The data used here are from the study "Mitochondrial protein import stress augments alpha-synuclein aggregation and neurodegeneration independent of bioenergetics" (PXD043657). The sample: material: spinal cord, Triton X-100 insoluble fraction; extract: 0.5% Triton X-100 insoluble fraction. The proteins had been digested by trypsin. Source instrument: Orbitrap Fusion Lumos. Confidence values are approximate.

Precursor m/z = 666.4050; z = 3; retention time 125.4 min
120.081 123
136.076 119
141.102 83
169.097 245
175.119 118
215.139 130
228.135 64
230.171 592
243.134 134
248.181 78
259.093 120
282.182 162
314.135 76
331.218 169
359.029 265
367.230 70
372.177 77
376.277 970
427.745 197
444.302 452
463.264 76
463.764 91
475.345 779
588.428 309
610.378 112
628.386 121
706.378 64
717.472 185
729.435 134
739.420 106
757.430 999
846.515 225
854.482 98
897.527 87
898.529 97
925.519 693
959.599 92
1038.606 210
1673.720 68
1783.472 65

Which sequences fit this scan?
[TMT6plex]-TLPSEPALLEELVK[TMT6plex] 99%

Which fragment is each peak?
y1 at 376.277; y2 at 475.345; y3 at 588.428; y4 at 717.472; y5 at 846.515; y6 at 959.599; b1 at 331.218; b2 at 444.302; b4 at 628.386; b5 at 757.430; b6 at 854.482; b7 at 925.519; b8 at 1038.606; b4-H2O at 610.378; b5-H2O at 739.420; a5 at 729.435; a7 at 897.527; int PA-CO at 141.102; int PA at 169.097; int LE-CO at 215.139; int LE at 243.134; int EE at 259.093; int PAL at 282.182; int PSE at 314.135; int LEE at 372.177; cleaved tag at 230.171; a7 isotope at 898.529

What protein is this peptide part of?
WD repeat domain 36 (Wdr36, Q3TAQ9), residues 855 to 868.